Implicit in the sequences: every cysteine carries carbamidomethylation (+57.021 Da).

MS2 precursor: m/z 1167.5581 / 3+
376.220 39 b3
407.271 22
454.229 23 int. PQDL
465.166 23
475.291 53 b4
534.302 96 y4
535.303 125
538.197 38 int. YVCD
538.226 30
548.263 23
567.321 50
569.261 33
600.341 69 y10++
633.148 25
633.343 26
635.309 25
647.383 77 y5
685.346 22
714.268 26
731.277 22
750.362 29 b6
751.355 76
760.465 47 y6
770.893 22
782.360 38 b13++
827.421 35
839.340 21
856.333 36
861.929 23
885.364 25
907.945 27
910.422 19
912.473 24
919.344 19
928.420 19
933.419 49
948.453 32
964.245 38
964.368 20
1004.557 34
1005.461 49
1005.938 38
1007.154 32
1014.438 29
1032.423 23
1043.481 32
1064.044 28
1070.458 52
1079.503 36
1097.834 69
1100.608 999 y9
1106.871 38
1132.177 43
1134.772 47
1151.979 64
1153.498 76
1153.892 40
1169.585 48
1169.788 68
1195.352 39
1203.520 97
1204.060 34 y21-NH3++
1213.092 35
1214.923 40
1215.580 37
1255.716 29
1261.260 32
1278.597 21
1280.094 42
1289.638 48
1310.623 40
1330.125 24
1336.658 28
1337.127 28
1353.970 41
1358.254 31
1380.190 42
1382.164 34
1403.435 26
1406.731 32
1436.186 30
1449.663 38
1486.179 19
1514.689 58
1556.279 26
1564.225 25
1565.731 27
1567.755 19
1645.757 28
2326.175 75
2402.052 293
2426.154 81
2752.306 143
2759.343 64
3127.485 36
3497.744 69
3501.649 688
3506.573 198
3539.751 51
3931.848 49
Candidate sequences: {"LVYVCDPVMGDKWNGEGSMYVPQDLLPVYR": 0.90}
Modifications: only the fixed ones; Molecular formula: C158H238N38O46S3; Calculated monoisotopic mass: 3499.6615 Da; Precursor error: -2.6 ppm; Backbone bonds with an ion: 9 of 29; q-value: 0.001; Species: Mus musculus; Neutral mass: 3499.652 Da; Order not shown by the fragments: L1-Y3, C5-D6, P7-W13, N14-Y20, P22-D24, P27-R30

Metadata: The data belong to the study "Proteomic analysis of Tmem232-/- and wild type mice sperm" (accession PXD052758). The sample derives from Mus musculus. The sample: material: sperm from caudal epididymis; time: 8 weeks old; multiplexed genotypes: Tmem232 knockout and wild type. Enzyme used for proteolysis: trypsin. The measurements were made on timsTOF Pro. Fragment m/z values are singly charged equivalents where a charge could be assigned, and as recorded otherwise.